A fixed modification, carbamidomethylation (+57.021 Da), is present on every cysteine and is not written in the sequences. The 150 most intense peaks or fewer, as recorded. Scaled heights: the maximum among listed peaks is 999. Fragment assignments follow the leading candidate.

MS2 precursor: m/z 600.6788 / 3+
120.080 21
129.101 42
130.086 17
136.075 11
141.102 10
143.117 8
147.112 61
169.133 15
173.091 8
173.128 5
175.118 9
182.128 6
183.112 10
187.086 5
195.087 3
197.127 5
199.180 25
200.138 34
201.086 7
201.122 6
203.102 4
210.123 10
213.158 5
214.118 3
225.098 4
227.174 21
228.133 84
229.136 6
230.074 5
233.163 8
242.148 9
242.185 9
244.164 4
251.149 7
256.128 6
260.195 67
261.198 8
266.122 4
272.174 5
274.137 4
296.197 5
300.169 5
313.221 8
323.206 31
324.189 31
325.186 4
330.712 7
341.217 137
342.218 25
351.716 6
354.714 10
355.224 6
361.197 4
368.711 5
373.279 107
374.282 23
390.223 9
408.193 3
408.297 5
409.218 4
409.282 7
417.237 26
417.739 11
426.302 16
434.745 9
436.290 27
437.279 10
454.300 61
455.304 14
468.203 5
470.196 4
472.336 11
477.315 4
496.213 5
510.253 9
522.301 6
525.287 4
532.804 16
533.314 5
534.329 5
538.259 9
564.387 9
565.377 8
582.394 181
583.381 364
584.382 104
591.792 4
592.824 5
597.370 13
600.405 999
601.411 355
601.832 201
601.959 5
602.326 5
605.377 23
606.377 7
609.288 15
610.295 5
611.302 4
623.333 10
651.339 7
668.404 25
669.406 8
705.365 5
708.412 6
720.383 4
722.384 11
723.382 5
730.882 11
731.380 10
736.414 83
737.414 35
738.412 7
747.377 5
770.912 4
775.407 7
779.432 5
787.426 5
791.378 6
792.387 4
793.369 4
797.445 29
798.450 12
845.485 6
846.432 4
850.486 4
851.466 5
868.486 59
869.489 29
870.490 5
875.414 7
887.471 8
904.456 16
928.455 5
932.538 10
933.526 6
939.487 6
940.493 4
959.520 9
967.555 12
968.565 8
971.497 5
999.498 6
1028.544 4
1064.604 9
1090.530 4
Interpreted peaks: y1-H2O at 129.101; y1-NH3 at 130.086; y1 at 147.112; a2 at 199.180; b2 at 227.174; y2-H2O at 242.185; y2 at 260.195; y2 13C at 261.198; int. HGA at 266.122; b7++ at 368.711; y3 at 373.279; y3 13C at 374.282; y7-H2O++ at 390.223; int. ASHL at 409.218; b8++ at 417.237; b8++ 13C at 417.739; y8++ at 434.745; b4 at 477.315; y15+++ at 525.287; y10++ at 532.804; b5 at 534.329; y5 at 597.370; b12++ at 602.326; b6 at 605.377; b6 13C at 606.377; y6 at 668.404; y6 13C at 669.406; b14-H2O++ at 705.365; y14++ at 730.882; y14++ 13C at 731.380; b7 at 736.414; b7 13C at 737.414; b7 13C2 at 738.412; b15++ at 770.912; y7-H2O at 779.432; y15++ at 787.426; y7 at 797.445; y7 13C at 798.450; y8-NH3 at 851.466; y8 at 868.486; y8 13C at 869.489; y8 13C2 at 870.490; b9 at 932.538; y9 at 967.555; y9 13C at 968.565; y10 at 1064.604
Best match: LIIHGAMPVAEASHLIK [99%]
Modifications: none; Calculated monoisotopic mass: 1799.0128 Da; Share of listed intensity explained: 22%; Cleavages seen: 14 of 16; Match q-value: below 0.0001; Protein: Cohesin subunit scc-3 (scc-3, Q19555); Protein positions: 877-893; Organism: Caenorhabditis elegans; Stretches of unproven order: S13-H14

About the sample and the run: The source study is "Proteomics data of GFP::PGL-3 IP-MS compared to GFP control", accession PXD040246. Species of origin: Caenorhabditis elegans. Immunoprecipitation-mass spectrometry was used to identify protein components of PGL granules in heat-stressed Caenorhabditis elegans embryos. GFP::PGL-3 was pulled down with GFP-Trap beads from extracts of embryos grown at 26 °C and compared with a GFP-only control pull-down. Conditions of this sample: material: embryos; treatment: heat stress (26 °C); extract: GFP-Trap immunoprecipitation. The peptides result from digestion with trypsin. Data were collected with HCD fragmentation on Orbitrap Exploris 480.